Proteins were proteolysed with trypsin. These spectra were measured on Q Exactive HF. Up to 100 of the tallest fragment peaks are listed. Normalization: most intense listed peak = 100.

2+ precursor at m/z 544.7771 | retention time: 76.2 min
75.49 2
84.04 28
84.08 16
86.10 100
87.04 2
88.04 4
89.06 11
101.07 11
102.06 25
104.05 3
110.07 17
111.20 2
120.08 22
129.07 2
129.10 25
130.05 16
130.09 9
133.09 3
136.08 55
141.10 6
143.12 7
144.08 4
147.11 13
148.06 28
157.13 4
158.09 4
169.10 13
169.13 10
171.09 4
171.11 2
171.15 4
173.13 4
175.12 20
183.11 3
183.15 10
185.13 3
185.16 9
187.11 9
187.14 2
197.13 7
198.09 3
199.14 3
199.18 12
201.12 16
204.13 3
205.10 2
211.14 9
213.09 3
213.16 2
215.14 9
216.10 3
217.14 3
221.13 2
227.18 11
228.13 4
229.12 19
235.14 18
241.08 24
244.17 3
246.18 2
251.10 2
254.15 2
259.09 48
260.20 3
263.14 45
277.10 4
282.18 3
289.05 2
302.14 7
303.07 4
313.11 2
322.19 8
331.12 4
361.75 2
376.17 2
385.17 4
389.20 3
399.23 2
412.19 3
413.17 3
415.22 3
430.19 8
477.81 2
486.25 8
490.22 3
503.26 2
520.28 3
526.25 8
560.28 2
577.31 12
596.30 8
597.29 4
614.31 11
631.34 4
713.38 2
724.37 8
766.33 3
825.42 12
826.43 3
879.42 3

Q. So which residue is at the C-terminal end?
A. Glutamate (E).

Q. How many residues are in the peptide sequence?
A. It has 10 residues.

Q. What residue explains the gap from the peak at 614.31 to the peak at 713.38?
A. Measured gap 99.07 versus residue mass 99.07: a match to valine (V).

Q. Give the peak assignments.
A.
ion	m/z
imm E-18	84.04
imm L/I	86.10
imm D	88.04
a1	101.07
imm E	102.06
y1-18	130.05
y1	148.06
b2-18	198.09
b2	216.10
y2-18	259.09
y2	277.10
int SDV	302.14
b3-18	313.11
b3	331.12
y3	376.17
int DVLA	399.23
b4-18	412.19
b4-17	413.17
int SDVL	415.22
b4	430.19
b5-17	526.25
b6-18	596.30
b6-17	597.29
b6	614.31
b7	713.38

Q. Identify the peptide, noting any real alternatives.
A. QSDVLAVVEE
Match confidence: very strong